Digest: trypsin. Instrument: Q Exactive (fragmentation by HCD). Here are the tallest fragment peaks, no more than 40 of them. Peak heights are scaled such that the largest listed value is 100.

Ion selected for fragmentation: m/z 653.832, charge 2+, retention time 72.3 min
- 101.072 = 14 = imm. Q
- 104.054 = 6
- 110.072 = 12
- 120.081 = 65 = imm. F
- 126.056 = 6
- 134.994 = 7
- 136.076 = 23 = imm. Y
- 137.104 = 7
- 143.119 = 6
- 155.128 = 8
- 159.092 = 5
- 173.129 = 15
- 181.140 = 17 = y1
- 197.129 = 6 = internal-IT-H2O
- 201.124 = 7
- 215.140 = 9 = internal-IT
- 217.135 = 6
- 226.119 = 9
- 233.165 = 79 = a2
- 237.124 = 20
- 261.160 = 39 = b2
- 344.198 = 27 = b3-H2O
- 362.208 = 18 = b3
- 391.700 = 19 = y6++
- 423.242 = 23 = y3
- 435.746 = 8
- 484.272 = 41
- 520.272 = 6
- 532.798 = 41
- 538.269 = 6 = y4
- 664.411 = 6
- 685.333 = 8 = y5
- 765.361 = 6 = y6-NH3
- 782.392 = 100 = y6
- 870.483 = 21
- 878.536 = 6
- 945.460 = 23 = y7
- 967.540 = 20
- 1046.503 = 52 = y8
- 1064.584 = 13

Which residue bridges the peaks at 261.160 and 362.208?
Subtraction gives 101.048, which matches the residue mass of threonine (T) (101.048).

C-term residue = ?
Arginine, written R.

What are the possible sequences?
FITYPFDQNR(+6.02)
Match probability: 0.99

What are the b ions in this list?
b2 and b3.

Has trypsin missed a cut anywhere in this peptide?
Missed cleavages: none.